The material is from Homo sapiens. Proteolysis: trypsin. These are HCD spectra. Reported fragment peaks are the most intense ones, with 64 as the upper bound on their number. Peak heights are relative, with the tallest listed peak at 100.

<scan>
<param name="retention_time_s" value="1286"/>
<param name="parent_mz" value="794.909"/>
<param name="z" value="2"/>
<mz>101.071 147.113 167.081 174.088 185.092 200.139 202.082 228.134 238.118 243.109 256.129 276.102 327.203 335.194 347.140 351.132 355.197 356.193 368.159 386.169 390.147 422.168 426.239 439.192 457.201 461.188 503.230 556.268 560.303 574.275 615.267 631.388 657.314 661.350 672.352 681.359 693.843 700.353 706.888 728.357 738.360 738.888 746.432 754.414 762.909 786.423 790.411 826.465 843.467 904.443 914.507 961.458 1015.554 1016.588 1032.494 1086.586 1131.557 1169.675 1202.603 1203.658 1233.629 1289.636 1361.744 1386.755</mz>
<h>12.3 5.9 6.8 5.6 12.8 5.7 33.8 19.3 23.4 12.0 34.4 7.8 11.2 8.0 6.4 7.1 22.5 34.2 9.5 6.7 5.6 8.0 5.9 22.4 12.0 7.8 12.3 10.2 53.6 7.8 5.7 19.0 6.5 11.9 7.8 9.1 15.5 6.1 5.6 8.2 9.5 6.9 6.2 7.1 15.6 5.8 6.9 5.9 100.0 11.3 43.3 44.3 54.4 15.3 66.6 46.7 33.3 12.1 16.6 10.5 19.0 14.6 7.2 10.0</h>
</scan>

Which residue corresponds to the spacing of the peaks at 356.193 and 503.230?
The residue mass of methionine (M) with oxidation is 147.035, which matches the gap of 147.037.

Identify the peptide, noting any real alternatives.
INQM(ox)ATAPDSQRLK - secure

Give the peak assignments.
101.071 imm. Q
147.113 y1+
200.139 a2+
228.134 b2+
347.140 internal-QM(ox)A
356.193 b3+
390.147 internal-NQM(ox)
503.230 b4+
631.388 y5+
738.360 y13++
762.909 p-CH4SO++
843.467 y7+
914.507 y8+
1015.554 y9+
1086.586 y10+
1233.629 y11+

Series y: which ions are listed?
y1, y5, y7, y8, y9, y10, y11 and y13.

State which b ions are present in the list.
b2, b3 and b4.

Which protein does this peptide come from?
Structural maintenance of chromosomes protein 3 (SMC3, Q9UQE7), residues 144 to 157.

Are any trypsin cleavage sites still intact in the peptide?
No cut occurred after R12, so the count is 1.